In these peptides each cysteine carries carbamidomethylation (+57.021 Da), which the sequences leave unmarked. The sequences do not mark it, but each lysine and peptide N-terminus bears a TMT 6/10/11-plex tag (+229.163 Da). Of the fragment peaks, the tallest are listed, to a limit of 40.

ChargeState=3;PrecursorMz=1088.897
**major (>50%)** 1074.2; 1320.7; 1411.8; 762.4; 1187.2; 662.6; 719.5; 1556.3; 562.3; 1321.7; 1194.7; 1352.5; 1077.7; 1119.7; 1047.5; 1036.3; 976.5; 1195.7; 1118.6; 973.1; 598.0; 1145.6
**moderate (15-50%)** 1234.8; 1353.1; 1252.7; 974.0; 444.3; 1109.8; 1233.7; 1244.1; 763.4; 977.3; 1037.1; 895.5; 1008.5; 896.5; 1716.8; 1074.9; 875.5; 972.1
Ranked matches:
  VDTVNHLADELINSGHSDAATIAEWK, probability 0.99
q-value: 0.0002 | Protein match: Spectrin beta chain, non-erythrocytic 1 (SPTBN1, Q01082) | Organism: Homo sapiens | Neutral mass: 3263.669 Da | Order not shown by the fragments: V1-D2, T3-H6, A8-D9, L11-H16, A23-E24, W25-K26
Fragment annotation: 444.3 is b2, 562.3 is y2, 598.0 is b9^2+, 662.6 is b10^2+, 762.4 is y4, 763.4 is y4 iso1, 875.5 is y5, 895.5 is b6, 973.1 is b16^2+, 976.5 is y6, 977.3 is y6 iso1, 1008.5 is b7, 1036.3 is y17^2+, 1047.5 is y7, 1074.2 is b18^2+, 1109.8 is b19^2+, 1118.6 is y8, 1194.7 is b9, 1233.7 is y9, 1320.7 is y10, 1321.7 is y10 iso1, 1352.5 is b24^2+

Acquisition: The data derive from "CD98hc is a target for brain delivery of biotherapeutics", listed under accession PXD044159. Sample species: Homo sapiens. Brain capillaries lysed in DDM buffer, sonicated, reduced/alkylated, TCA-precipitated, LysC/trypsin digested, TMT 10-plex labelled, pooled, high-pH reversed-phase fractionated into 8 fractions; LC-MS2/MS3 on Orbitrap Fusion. Digestion was done with trypsin. Spectra were recorded on Orbitrap Fusion using CID fragmentation. Fragment m/z values are accurate only to about 0.5.